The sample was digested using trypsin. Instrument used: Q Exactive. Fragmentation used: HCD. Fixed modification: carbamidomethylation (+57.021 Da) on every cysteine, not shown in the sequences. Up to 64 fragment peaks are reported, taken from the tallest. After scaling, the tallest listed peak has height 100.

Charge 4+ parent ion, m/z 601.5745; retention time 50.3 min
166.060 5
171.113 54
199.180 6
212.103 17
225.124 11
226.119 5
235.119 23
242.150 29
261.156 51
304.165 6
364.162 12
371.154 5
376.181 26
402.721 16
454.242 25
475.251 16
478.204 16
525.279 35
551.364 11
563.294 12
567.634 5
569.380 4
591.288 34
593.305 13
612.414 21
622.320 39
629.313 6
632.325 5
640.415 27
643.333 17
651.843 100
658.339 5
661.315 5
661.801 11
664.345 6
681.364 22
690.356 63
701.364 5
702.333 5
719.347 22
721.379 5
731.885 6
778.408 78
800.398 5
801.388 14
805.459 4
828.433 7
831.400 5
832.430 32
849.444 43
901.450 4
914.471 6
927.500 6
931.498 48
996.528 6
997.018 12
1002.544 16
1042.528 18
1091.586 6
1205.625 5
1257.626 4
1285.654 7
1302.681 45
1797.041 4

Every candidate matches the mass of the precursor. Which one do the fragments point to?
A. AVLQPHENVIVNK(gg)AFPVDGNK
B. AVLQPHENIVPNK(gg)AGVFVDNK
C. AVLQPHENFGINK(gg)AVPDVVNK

The peptide is AVLQPHENIVPNK(gg)AGVFVDNK (B).

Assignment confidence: confident, 99%
Marked peaks:
- 171.113: b2
- 212.103: int(PN)
- 226.119: int(QP)
- 235.119: int(PH)
- 242.150: int(LQ)
- 261.156: y2
- 304.165: int(GVF)
- 364.162: int(PHE)
- 376.181: y3
- 454.242: int(PNK(gg))
- 475.251: y4
- 478.204: int(PHEN)
- 525.279: int(PNK(gg)A)
- 591.288: int(PHENI)
- 622.320: y5
- 632.325: y16+++
- 643.333: y11-NH3++
- 651.843: y11++
- 681.364: int(PNK(gg)AGV)
- 690.356: int(PHENIV)
- 721.379: y6
- 778.408: y7
- 849.444: y8
- 996.528: y17++
- 1002.544: b9
- 1091.586: y9
- 1205.625: y10
- 1285.654: y11-NH3
- 1302.681: y11